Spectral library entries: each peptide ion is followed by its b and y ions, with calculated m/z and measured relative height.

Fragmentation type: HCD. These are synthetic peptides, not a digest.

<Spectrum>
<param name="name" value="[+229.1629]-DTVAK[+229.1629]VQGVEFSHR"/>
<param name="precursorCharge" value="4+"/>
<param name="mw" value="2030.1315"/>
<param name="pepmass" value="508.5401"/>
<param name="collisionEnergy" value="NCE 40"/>
<mz>156.593 175.119 200.109 273.643 312.178 345.197 399.210 446.245 487.308 536.842 545.313 546.278 600.871 616.350 629.382 675.321 678.916 743.438 774.389 831.411 959.469</mz>
<rel_int>20 420 10 20 60 110 150 220 1000 250 190 220 190 60 270 200 30 20 20 90 20</rel_int>
<label>"y2 2+" "y1" "y3 2+" "y4 2+" "y2" "b1" "y3" "b2" "b5 2+" "b6 2+" "b3" "y4" "b7 2+" "b4" "b8 2+" "y5" "b9 2+" "b10 2+" "y6" "y7" "y8"</label>
</Spectrum>

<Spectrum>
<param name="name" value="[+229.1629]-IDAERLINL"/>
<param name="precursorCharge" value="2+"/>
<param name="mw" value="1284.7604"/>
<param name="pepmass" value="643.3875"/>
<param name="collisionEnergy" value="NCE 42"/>
<mz>132.102 246.145 343.254 359.229 407.735 458.281 464.277 520.819 529.318 577.840 628.414 658.361 757.457 828.494 927.546 943.521 1040.630</mz>
<rel_int>80 250 480 30 910 1000 220 190 680 90 190 430 30 490 30 210 10</rel_int>
<label>"y1" "y2" "b1" "y3" "b5 2+" "b2" "b6 2+" "b7 2+" "b3" "b8 2+" "y5" "b4" "y6" "y7" "b6" "y8" "b7"</label>
</Spectrum>

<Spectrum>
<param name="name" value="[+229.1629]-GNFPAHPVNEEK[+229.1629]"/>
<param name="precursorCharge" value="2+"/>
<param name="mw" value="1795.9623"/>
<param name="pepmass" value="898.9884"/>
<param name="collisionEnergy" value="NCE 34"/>
<mz>287.192 376.276 401.235 427.230 505.318 541.296 548.303 625.341 634.361 645.356 716.393 748.404 847.472 853.452 944.525 1049.573 1081.584 1152.621 1163.616 1249.674 1292.658 1396.742 1421.701</mz>
<rel_int>110 280 420 10 200 10 640 20 90 110 440 230 110 410 1000 30 90 40 30 140 30 20 30</rel_int>
<label>"b1" "y1" "b2" "b6 2+" "y2" "y7 2+" "b3" "y9 2+" "y3" "b4" "b5" "y4" "y5" "b6" "y6" "b8" "y7" "y8" "b9" "y9" "b10" "y10" "b11"</label>
</Spectrum>

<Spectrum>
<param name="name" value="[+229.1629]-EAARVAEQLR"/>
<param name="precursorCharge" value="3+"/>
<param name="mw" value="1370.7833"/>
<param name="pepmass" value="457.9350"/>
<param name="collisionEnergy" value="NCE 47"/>
<mz>175.119 288.203 329.198 359.213 378.732 414.250 416.262 430.250 478.772 501.287 507.296 542.801 545.304 616.341 715.410</mz>
<rel_int>1000 160 330 920 80 120 270 940 180 490 30 50 210 550 280</rel_int>
<label>"y1" "y2" "b4 2+" "b1" "b5 2+" "b6 2+" "y3" "b2" "b7 2+" "b3" "y9 2+" "b8 2+" "y4" "y5" "y6"</label>
</Spectrum>

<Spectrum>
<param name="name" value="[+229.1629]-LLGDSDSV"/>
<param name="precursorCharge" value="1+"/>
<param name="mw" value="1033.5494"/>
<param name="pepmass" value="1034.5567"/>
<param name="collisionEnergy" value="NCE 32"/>
<mz>343.254 456.338 513.360 628.387 692.310 715.419 830.446 917.478</mz>
<rel_int>1000 720 210 1000 60 110 870 210</rel_int>
<label>"b1" "b2" "b3" "b4" "y7" "b5" "b6" "b7"</label>
</Spectrum>